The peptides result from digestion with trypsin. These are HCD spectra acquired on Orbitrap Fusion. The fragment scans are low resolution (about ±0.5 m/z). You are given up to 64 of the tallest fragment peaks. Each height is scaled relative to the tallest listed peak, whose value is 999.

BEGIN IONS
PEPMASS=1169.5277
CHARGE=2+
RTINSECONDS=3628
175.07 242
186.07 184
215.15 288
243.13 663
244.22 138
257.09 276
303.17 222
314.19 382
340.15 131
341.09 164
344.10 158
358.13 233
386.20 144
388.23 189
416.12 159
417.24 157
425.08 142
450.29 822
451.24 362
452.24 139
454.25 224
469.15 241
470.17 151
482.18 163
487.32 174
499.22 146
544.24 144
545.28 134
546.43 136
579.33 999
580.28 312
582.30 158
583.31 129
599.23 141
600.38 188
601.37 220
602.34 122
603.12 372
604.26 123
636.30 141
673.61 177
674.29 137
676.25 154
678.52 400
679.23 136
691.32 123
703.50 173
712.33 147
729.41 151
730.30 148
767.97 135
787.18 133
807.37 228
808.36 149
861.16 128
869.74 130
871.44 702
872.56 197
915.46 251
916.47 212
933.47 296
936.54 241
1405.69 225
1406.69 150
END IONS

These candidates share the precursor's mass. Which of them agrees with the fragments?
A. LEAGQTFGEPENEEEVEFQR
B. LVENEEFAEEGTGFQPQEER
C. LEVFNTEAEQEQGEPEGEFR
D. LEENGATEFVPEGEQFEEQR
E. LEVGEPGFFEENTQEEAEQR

Candidate A: LEAGQTFGEPENEEEVEFQR. Series b and y, matched ions: 16 for A, 6 for B, 4 for C, 4 for D and 3 for E.

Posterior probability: 0.99
Peak identities: 175.07 [y1+]; 303.17 [y2+]; 450.29 [y3+]; 579.33 [y4+]; 678.52 [y5+]; 807.37 [y6+]; 936.54 [y7+]; 1405.69 [y11+]; 703.50 [y11++]; 767.97 [y12++]; 243.13 [b2+]; 314.19 [b3+]; 499.22 [b5+]; 600.38 [b6+]; 933.47 [b9+]; 482.18 [b5-NH3+]; 582.30 [b6-H2O+]; 729.41 [b7-H2O+]; 915.46 [b9-H2O+]; 215.15 [a2+]; 580.28 [y4+ isotope]; 808.36 [y6+ isotope]; 1406.69 [y11+ isotope]